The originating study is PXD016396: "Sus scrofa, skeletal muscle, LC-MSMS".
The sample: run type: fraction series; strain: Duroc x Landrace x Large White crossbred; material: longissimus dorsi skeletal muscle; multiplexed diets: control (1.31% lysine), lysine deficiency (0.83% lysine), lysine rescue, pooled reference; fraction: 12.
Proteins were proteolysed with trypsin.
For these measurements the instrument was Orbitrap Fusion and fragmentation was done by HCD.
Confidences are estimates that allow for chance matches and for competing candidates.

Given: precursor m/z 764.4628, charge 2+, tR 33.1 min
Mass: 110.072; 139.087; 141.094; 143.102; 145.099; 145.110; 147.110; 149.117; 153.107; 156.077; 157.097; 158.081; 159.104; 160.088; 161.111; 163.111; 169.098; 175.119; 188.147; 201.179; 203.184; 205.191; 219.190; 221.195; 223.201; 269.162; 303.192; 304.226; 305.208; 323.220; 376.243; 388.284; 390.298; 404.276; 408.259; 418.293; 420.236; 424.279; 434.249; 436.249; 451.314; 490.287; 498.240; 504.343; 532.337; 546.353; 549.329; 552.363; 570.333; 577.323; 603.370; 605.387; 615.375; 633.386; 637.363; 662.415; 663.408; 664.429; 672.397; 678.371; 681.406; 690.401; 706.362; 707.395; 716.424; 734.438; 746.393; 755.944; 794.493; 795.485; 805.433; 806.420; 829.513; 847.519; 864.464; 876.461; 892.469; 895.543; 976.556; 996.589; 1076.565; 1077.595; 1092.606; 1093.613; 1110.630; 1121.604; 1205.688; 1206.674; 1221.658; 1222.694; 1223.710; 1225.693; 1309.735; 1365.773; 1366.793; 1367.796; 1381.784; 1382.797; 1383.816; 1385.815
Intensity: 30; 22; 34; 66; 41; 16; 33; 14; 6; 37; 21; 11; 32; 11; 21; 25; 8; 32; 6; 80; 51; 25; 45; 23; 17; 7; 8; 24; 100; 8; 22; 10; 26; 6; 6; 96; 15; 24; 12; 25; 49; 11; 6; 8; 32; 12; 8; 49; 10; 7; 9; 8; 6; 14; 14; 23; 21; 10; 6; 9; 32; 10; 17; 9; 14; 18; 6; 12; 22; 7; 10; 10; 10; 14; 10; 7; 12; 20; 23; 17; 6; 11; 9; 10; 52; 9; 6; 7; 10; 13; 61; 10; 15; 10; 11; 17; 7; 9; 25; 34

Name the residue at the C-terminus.
Lysine, K.

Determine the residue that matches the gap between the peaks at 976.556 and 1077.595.
The step is 101.039; threonine (T) has residue mass 101.048 and matches it.

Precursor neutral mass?
Neutral mass: 1526.911 Da; formula: (m/z − 1.00728) × 2.

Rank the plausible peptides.
(+304.21)-INTTLETK(+304.21)
Conf.: 99%

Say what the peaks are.
451.31 [y1 +K(+304.21)], 552.36 [y2 +T], 681.41 [y3 +E], 794.49 [y4 +L], 895.54 [y5 +T], 996.59 [y6 +T], 1110.63 [y7 +N], 418.29 [b1 +(+304.21)-I], 532.34 [b2 +N], 633.39 [b3 +T], 734.44 [b4 +T], 847.52 [b5 +L], 976.56 [b6 +E], 1077.60 [b7 +T], 663.41 [y3-H2O], 490.29 [y6-NH3 2+], 1092.61 [y7-H2O], 1093.61 [y7-NH3], 615.38 [b3-H2O], 716.42 [b4-H2O], 829.51 [b5-H2O], 390.30 [a1], 504.34 [a2], 605.39 [a3], 755.94 [precursor-NH3 2+]